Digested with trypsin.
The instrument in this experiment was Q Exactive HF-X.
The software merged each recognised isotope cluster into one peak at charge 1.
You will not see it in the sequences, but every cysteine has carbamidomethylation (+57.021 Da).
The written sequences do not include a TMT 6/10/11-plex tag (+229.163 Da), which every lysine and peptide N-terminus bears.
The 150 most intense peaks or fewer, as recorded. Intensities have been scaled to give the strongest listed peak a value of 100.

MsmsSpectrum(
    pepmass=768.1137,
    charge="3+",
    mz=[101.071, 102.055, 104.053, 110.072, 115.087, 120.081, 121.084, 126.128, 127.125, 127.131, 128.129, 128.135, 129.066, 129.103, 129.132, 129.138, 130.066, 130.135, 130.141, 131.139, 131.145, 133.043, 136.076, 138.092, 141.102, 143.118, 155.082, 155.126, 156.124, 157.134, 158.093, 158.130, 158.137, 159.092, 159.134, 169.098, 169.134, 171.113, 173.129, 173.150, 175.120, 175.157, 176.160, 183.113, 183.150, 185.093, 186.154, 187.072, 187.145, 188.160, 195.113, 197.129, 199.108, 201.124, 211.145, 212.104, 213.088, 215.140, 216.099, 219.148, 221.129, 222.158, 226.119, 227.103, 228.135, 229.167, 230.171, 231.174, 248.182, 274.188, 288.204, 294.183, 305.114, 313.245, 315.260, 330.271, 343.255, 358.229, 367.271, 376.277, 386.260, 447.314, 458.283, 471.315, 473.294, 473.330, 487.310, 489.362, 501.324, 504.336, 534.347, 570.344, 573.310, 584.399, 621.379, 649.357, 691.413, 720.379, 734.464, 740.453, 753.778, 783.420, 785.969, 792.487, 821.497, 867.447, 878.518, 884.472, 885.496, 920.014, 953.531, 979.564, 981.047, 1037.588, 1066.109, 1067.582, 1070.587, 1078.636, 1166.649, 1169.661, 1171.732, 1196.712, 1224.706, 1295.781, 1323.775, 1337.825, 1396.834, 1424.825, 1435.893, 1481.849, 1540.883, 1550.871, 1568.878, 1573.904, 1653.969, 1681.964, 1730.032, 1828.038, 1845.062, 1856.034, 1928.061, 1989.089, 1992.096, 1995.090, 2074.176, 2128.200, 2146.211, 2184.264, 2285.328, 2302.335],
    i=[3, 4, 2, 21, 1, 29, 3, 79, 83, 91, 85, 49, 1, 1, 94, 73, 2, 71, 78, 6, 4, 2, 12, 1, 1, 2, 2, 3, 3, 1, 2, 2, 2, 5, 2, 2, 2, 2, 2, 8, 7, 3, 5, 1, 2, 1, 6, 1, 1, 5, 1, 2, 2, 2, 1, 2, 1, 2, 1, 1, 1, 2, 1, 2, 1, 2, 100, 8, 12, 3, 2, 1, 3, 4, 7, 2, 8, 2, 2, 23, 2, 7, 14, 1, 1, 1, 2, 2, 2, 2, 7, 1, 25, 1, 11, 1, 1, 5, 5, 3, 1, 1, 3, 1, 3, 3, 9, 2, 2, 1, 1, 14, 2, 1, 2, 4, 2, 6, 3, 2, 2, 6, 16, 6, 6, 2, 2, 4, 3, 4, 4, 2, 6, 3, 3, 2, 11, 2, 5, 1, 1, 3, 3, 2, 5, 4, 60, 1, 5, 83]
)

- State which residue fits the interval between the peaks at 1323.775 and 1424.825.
  With a residue mass of 101.048, threonine (T) matches the gap of 101.050.

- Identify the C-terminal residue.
  Lysine [K].

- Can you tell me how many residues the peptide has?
  Residues: 15.

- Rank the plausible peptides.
  1) LDDFFKVTGSLSSAK	0.99

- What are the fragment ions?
  376.277 → y1
447.314 → y2
534.347 → y3
621.379 → y4
734.464 → y5
821.497 → y6
878.518 → y7
979.564 → y8
1078.636 → y9
1435.893 → y10
1730.032 → y12
1845.062 → y13
343.255 → b1
458.283 → b2
573.310 → b3
720.379 → b4
867.447 → b5
1224.706 → b6
1323.775 → b7
1424.825 → b8
1481.849 → b9
1568.878 → b10
1681.964 → b11
1856.034 → b13
1828.038 → y13-NH3
1550.871 → b10-H2O
315.260 → a1
1196.712 → a6
1295.781 → a7
1396.834 → a8
1540.883 → a10
1653.969 → a11
2302.335 → precursor
120.081 → immonium F
230.171 → tag ion
126.128 → tag reporter
127.125 → tag reporter
127.131 → tag reporter
128.129 → tag reporter
128.135 → tag reporter
129.132 → tag reporter
129.138 → tag reporter
130.135 → tag reporter
130.141 → tag reporter
131.139 → tag reporter
131.145 → tag reporter
121.084 → immonium F isotope
231.174 → tag ion isotope

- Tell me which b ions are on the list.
  b1, b2, b3, b4, b5, b6, b7, b8, b9, b10, b11 and b13.

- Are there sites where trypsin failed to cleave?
  Yes, 1: after K6.

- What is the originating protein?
  Flap endonuclease 1 (FEN1, P39748), residues 340 to 354.